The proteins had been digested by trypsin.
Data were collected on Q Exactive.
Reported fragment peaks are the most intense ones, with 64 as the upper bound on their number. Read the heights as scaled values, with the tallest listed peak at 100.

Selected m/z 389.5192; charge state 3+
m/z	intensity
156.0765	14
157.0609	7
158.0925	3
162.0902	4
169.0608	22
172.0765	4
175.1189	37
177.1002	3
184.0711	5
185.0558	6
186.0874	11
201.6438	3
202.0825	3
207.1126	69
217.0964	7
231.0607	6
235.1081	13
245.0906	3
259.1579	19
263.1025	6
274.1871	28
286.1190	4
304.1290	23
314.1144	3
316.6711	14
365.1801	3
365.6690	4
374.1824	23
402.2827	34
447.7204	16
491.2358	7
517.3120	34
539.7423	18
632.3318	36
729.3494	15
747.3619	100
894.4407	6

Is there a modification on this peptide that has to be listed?
None.

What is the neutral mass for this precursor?
Applying (m/z − 1.00728) × 3 yields 1165.536 Da.

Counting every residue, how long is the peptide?
10 residues.

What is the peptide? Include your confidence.
ANSFDDDKVR, very high, 99%

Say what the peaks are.
158.09 is a2, 169.06 is b2-NH3, 175.12 is y1, 184.07 is NS-H2O internal, 186.09 is b2, 201.64 is y3 2+, 202.08 is NS internal, 207.11 is SF-CO internal, 217.10 is SF-H2O internal, 231.06 is DD internal, 235.11 is SF internal, 259.16 is y4 2+, 263.10 is FD internal, 274.19 is y2, 316.67 is y5 2+, 365.18 is y6-H2O 2+, 365.67 is y6-NH3 2+, 374.18 is y6 2+, 402.28 is y3, 447.72 is y7 2+, 491.24 is y8 2+, 517.31 is y4, 539.74 is y9-NH3 2+, 632.33 is y5, 729.35 is y6-H2O, 747.36 is y6, 894.44 is y7